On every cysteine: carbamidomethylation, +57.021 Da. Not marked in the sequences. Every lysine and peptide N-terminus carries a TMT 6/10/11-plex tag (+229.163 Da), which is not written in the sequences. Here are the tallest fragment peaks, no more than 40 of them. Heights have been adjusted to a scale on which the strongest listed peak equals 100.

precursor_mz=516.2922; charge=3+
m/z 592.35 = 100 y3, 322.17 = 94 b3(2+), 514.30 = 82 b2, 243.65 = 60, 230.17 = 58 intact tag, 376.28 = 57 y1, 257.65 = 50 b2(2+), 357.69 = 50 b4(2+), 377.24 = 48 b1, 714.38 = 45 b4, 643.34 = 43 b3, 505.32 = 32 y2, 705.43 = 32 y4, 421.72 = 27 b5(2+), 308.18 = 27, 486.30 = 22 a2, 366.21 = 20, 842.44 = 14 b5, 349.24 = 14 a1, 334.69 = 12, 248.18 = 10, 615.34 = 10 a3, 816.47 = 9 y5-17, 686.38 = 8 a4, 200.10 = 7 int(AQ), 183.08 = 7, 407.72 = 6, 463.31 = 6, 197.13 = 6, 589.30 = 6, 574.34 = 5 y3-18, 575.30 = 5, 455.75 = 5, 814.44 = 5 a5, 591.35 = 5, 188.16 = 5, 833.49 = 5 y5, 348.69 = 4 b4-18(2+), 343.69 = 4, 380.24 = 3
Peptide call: FHEAQLSEK
Confidence: almost certain, 99%
Chemical formula: C64[13C]8H113N15[15N]2O20
Calculated monoisotopic mass: 1545.8557 Da
Precursor error: -0.6 ppm
Bond coverage: 8 of 8
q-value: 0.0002
Taxon: Homo sapiens
Residues whose order the peaks leave open: none

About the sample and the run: Species of origin: Homo sapiens. Conditions of this sample: material: lung tissue; clinical group: never-smoker lung adenocarcinoma without EGFR or ALK alteration; extract: tryptic peptides, high-pH reversed-phase fraction, global proteome; fraction: 16. Digested with trypsin. The mass spectrometer used was Q Exactive, with HCD as the fragmentation method.